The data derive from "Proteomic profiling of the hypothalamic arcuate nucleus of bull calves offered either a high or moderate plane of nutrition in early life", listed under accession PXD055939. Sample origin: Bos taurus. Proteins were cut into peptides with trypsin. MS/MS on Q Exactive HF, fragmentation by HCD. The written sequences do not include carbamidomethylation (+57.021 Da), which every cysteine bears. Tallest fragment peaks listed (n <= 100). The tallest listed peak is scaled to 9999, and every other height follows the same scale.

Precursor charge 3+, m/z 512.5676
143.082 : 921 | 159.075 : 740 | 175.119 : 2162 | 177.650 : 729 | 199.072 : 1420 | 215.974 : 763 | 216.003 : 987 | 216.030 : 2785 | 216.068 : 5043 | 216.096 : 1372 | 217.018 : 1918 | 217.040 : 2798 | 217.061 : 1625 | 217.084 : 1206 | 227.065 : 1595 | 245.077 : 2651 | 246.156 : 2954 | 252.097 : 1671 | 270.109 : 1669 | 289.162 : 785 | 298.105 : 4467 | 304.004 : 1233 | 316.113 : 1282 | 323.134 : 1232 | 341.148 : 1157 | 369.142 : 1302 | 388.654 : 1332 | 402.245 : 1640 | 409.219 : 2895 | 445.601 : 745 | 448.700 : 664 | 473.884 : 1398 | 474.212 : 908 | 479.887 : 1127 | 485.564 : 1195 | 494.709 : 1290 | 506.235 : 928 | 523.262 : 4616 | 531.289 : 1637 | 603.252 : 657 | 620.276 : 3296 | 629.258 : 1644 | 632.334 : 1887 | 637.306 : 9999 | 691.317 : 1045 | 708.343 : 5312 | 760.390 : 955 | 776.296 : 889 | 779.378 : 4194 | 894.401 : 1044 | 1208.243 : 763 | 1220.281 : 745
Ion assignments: 175.12: y1; 289.16: y2; 402.25: y3; 531.29: y4; 632.33: y5; 760.39: y6; 629.26: b5; 776.30: b6; 388.65: b6++
Possible identities: {"RDQDNM[+15.9949]QTELNR": "90%"}
Elemental formula: C58H98N22O25S
Theoretical neutral mass: 1534.6794 Da
Backbone bonds with an ion: 7 of 11
Source protein: Kinesin-like protein (KIF5B, A0A3Q1MXL6)
Measured neutral mass: 1534.681 Da
Order taken from the database: R1-N5
Probable co-eluting peptide: EDAANNYAR (2+), giving 245.08: b2; 246.16: y2; 316.11: b3; 409.22: y3; 523.26: y4; 637.31: y5; 708.34: y6; 779.38: y7; 894.40: y8